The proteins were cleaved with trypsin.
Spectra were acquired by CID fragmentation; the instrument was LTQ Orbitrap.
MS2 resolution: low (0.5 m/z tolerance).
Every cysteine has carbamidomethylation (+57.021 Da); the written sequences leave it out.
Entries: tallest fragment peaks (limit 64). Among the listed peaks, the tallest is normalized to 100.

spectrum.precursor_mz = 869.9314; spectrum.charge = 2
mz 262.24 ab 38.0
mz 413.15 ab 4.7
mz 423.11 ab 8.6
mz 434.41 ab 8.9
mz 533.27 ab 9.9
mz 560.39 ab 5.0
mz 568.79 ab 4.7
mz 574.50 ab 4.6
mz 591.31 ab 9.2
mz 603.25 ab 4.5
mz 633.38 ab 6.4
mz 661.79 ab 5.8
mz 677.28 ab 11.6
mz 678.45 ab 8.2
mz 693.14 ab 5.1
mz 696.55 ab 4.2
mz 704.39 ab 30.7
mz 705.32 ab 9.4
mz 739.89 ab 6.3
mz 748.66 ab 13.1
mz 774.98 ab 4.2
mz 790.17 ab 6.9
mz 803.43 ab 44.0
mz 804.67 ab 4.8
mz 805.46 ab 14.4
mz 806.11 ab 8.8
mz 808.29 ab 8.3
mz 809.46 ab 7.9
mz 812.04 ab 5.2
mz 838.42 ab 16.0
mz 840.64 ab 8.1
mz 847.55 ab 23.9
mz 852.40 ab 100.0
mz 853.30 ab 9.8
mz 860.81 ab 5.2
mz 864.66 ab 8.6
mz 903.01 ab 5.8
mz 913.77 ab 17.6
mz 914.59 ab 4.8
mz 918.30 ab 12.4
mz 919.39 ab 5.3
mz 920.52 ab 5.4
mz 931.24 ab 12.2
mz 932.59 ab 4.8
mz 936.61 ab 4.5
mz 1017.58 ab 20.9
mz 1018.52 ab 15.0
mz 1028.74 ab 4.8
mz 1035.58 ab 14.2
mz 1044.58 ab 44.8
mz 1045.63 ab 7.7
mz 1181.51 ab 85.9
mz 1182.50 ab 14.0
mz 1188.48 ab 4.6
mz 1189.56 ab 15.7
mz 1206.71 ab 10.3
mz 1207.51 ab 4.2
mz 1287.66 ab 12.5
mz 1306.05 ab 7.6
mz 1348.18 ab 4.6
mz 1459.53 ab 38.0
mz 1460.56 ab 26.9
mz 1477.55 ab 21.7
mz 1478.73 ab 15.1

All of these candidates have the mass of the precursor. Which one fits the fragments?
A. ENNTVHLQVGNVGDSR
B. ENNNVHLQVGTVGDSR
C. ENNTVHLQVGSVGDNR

It is A, ENNTVHLQVGNVGDSR. The counts of b and y ions that match are 17 for A, 10 for B and 12 for C.

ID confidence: 99%
Assignments: 262.24 is y2, 434.41 is y4, 533.27 is y5, 591.31 is y11^2, 677.28 is b6-H2O, 704.39 is y7, 705.32 is y7 M+1, 748.66 is y14^2, 803.43 is y8, 805.46 is y15^2, 808.29 is b7, 936.61 is b8, 1017.58 is b9-H2O, 1035.58 is b9, 1044.58 is y10, 1045.63 is y10 M+1, 1181.51 is y11, 1182.50 is y11 M+1, 1188.48 is b11-H2O, 1189.56 is b11-NH3, 1206.71 is b11, 1207.51 is b11 M+1, 1287.66 is b12-H2O, 1477.55 is b14, 1478.73 is b14 M+1